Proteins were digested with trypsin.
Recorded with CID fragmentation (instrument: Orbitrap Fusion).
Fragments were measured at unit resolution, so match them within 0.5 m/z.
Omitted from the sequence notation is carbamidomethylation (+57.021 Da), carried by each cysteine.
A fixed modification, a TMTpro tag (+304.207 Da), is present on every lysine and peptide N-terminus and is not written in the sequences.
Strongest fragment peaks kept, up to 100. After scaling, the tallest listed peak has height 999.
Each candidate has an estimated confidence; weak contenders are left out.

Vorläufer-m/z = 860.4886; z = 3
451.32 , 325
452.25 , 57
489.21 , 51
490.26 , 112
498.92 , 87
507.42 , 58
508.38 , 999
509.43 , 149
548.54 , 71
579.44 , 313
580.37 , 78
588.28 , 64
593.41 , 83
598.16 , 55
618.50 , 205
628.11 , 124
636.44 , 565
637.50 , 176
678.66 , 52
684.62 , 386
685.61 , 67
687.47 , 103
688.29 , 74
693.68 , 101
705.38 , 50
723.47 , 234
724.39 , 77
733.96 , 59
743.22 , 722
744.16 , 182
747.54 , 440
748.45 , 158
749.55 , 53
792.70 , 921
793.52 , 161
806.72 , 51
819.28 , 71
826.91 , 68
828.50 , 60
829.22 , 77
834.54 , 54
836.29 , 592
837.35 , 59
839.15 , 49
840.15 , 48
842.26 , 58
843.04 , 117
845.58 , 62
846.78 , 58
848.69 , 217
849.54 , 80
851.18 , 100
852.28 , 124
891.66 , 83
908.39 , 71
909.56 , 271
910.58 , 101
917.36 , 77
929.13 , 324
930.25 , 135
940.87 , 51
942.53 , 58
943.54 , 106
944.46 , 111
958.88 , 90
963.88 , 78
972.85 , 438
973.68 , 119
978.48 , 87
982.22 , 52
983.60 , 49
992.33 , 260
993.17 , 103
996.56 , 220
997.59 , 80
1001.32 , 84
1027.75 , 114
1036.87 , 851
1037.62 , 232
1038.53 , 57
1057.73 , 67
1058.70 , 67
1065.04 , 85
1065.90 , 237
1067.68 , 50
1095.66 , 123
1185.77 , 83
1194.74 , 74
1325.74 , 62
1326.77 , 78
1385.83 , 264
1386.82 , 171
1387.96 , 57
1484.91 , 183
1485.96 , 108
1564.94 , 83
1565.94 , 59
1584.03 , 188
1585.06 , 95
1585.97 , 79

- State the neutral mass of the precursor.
  2578.444 Da = 3 × (m/z − 1.00728).

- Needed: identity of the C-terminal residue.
  Lysine [K].

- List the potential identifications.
  SLIEPVNQSIVVSGESGAGK [99%]

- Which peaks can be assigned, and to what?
  451.32 [y1], 452.25 [y1 iso1], 498.92 [y8(2+)], 508.38 [y2], 509.43 [y2 iso1], 548.54 [y9(2+)], 579.44 [y3], 580.37 [y3 iso1], 618.50 [b3], 636.44 [y4], 637.50 [y4 iso1], 684.62 [b10-H2O(2+)], 693.68 [b10(2+)], 705.38 [y5-H2O], 723.47 [y5], 724.39 [y5 iso1], 733.96 [b11-H2O(2+)], 743.22 [b11(2+)], 747.54 [b4], 748.45 [b4 iso1], 792.70 [b12(2+)], 834.54 [y6-H2O], 836.29 [b13(2+)], 909.56 [y7], 910.58 [y7 iso1], 929.13 [b15(2+)], 943.54 [b6], 972.85 [b16(2+)], 978.48 [y8-H2O], 992.33 [b17-H2O(2+)], 996.56 [y8], 997.59 [y8 iso1], 1001.32 [b17(2+)], 1027.75 [b18-H2O(2+)], 1036.87 [b18(2+)], 1057.73 [b7], 1065.04 [b19(2+)], 1095.66 [y9], 1185.77 [b8], 1194.74 [y10], 1385.83 [b10], 1386.82 [b10 iso1], 1484.91 [b11], 1485.96 [b11 iso1], 1584.03 [b12], 1585.06 [b12 iso1]

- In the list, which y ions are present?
  y1, y2, y3, y4, y5, y7, y8, y9 and y10.

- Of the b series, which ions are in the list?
  b3, b4, b6, b7, b8, b10, b11, b12, b13, b15, b16, b17, b18 and b19.

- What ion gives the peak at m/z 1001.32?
  The ion at m/z 1001.32 is b17(2+), corresponding to the first 17 residues (SLIEPVNQSIVVSGESG), charge 2+.

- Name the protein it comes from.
  Unconventional myosin-XIX (MYO19, Q96H55), residues 119 to 138.